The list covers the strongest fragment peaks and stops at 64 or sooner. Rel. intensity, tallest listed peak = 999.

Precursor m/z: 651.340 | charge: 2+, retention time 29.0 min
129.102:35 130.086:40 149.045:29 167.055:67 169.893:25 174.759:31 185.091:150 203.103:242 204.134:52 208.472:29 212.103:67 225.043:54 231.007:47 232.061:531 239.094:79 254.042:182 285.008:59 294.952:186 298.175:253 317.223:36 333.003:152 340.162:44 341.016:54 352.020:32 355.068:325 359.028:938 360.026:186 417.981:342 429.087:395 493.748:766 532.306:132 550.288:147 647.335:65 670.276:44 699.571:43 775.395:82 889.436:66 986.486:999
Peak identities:
y1-H2O+	129.102
y1-NH3+	130.086
b2-H2O+	185.091
b2+	203.103
y2+	204.134
int. PN	212.103
b3-H2O+	298.175
y3+	317.223
int. PNQ	340.162
y9++	493.748
y5+	532.306
y10++	550.288
y6+	647.335
int. PNQDSQ	670.276
y7+	775.395
y8+	889.436
y9+	986.486
Assignment: TTIPNQDSQLGK (firm, 99%)
Calculated monoisotopic mass: 1300.6623 Da; Share of listed intensity explained: 46%; From protein: DEP domain-containing protein 7 (DEPDC7, Q96QD5); Organism: Homo sapiens

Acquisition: Biological source: Homo sapiens. Frag. method: HCD.